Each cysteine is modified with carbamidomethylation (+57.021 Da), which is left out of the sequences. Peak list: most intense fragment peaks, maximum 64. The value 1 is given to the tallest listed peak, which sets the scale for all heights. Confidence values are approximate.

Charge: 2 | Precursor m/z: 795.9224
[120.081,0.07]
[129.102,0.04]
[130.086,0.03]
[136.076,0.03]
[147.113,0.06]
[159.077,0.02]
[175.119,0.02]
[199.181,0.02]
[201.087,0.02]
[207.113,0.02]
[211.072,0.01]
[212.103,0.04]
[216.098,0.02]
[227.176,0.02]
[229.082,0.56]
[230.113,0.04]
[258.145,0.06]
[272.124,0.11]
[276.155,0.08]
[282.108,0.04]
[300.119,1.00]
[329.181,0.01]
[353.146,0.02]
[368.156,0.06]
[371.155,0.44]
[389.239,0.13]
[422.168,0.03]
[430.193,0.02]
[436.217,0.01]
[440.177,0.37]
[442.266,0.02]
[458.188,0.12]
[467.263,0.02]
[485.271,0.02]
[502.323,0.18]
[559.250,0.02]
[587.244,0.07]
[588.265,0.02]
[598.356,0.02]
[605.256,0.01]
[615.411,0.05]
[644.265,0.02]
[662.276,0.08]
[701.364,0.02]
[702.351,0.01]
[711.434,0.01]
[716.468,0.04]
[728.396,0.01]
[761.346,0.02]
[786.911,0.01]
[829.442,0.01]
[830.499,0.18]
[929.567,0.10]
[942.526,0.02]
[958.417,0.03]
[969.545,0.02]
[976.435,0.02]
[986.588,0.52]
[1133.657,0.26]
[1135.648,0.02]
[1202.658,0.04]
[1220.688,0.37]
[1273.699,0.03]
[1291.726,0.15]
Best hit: (fo)-EAAASFGVNTILLEK (confidence 90%)
Molecular formula: C71H115N17O24 | Calculated monoisotopic mass: 1589.8301 Da | Cleavages seen: 12 of 14 | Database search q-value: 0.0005
Peak annotations:
[120.081,0.07] <imm. F>
[129.102,0.04] <y1-H2O>
[130.086,0.03] <y1-NH3>
[136.076,0.03] <unknown>
[147.113,0.06] <y1>
[159.077,0.02] <internal AS>
[175.119,0.02] <unknown>
[199.181,0.02] <internal IL-CO>
[201.087,0.02] <a2>
[207.113,0.02] <unknown>
[211.072,0.01] <b2-H2O>
[212.103,0.04] <internal AAS-H2O>
[216.098,0.02] <internal NT>
[227.176,0.02] <internal IL>
[229.082,0.56] <b2>
[230.113,0.04] <internal AAS>
[258.145,0.06] <y2-H2O>
[272.124,0.11] <a3>
[276.155,0.08] <y2>
[282.108,0.04] <b3-H2O>
[300.119,1.00] <b3>
[329.181,0.01] <internal NTI>
[353.146,0.02] <b4-H2O>
[368.156,0.06] <unknown>
[371.155,0.44] <b4>
[389.239,0.13] <y3>
[422.168,0.03] <unknown>
[430.193,0.02] <a5>
[436.217,0.01] <unknown>
[440.177,0.37] <b5-H2O>
[442.266,0.02] <internal NTIL>
[458.188,0.12] <b5>
[467.263,0.02] <unknown>
[485.271,0.02] <unknown>
[502.323,0.18] <y4>
[559.250,0.02] <unknown>
[587.244,0.07] <b6-H2O>
[588.265,0.02] <unknown>
[598.356,0.02] <unknown>
[605.256,0.01] <b6>
[615.411,0.05] <y5>
[644.265,0.02] <b7-H2O>
[662.276,0.08] <b7>
[701.364,0.02] <unknown>
[702.351,0.01] <unknown>
[711.434,0.01] <unknown>
[716.468,0.04] <unknown>
[728.396,0.01] <unknown>
[761.346,0.02] <b8>
[786.911,0.01] <precursor-H2O++>
[829.442,0.01] <unknown>
[830.499,0.18] <y7>
[929.567,0.10] <y8>
[942.526,0.02] <unknown>
[958.417,0.03] <unknown>
[969.545,0.02] <unknown>
[976.435,0.02] <b10>
[986.588,0.52] <y9>
[1133.657,0.26] <y10>
[1135.648,0.02] <unknown>
[1202.658,0.04] <unknown>
[1220.688,0.37] <y11>
[1273.699,0.03] <unknown>
[1291.726,0.15] <y12>

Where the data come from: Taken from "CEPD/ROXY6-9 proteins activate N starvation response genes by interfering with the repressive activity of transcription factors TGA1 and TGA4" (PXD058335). Sample origin: Arabidopsis thaliana. Sample conditions: strain: Col-0; material: root; treatment: biotin 150 µM, 1 h; extract: streptavidin pull-down of biotinylated proteins. The peptides result from digestion with trypsin. Acquired on Q Exactive HF. Charge deconvolution was applied to those fragments whose charge was readable.